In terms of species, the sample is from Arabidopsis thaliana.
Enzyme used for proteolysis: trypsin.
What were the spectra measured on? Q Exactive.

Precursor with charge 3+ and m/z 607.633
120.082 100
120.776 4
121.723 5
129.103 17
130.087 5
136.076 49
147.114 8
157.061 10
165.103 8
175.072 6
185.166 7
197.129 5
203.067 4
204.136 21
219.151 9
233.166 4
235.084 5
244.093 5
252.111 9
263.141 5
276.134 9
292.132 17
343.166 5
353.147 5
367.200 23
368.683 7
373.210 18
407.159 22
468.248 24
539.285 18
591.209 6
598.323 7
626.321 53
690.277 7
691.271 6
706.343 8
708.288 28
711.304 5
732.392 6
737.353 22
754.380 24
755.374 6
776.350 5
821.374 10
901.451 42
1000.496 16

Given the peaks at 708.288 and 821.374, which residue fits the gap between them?
Gap 113.086: leucine or isoleucine (L/I), residue mass 113.084.

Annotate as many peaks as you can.
147.114 [y1], 204.136 [y2], 367.200 [y3], 468.248 [y4], 539.285 [y5], 626.321 [y6], 754.380 [y7], 901.451 [y8], 203.067 [b2], 708.288 [b6], 821.374 [b7], 129.103 [y1-H2O], 130.087 [y1-NH3], 737.353 [y7-NH3], 368.683 [y7-H2O++], 598.323 [y11-NH3++], 591.209 [b5-H2O], 690.277 [b6-H2O], 175.072 [a2], 244.093 [int(QD)], 276.134 [int(FQ)], 292.132 [int(YQ)], 343.166 [int(QDV)], 407.159 [int(DYQ)], 120.082 [imm. F], 136.076 [imm. Y]

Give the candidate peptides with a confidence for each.
SDYQDVIVFQSATYGK
Confidence: firm
Alternative assignments: none

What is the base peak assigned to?
The ion observed at m/z 120.082 is imm. F. It represents the immonium ion of phenylalanine.